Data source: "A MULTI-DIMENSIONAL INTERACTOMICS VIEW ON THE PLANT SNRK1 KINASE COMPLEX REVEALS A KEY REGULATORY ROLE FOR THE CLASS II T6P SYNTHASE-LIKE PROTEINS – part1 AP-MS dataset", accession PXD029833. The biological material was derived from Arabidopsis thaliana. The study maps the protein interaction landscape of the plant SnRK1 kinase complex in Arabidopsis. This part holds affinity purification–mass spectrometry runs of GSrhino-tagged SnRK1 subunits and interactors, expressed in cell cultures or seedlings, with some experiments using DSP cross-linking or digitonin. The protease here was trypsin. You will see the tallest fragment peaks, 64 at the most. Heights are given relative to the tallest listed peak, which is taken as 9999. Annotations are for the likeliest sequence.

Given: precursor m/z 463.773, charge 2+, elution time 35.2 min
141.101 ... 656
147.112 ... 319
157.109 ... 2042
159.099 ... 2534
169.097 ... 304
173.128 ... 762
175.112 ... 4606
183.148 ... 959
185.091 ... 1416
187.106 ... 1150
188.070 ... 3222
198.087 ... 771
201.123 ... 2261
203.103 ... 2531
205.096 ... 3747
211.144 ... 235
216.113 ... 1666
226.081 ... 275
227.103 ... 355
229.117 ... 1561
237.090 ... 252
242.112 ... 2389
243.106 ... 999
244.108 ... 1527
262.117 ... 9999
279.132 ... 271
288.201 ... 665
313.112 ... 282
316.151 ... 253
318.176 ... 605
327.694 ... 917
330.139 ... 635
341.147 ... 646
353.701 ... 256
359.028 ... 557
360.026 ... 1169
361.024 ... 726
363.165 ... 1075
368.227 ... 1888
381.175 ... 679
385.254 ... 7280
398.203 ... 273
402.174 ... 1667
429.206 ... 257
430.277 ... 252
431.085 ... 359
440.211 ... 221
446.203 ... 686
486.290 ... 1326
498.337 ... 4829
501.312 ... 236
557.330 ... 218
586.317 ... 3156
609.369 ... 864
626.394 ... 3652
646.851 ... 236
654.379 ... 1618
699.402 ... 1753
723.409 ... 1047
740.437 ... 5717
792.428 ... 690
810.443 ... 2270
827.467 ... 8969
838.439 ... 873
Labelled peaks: {"288.201": "y2 +LR", "385.254": "y3 +P", "498.337": "y4 +L", "626.394": "y5 +Q", "740.437": "y6 +N", "827.467": "y7 +S", "187.106": "b2 +VS", "429.206": "b4 +NQ", "157.109": "y1-18", "368.227": "y3-17", "609.369": "y5-17", "723.409": "y6-17", "810.443": "y7-17", "169.097": "b2-18", "330.139": "internal SNQ"}
Leading candidate: VSNQLPLR
Probability: 99%
Modifications: none | Molecular formula: C40H71N13O12 | Matched intensity: 39% | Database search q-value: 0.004 | Observed mass: 925.531 Da | Peptide ends: one end was not made by the enzyme | Order not fixed by the main ion series: L7-R8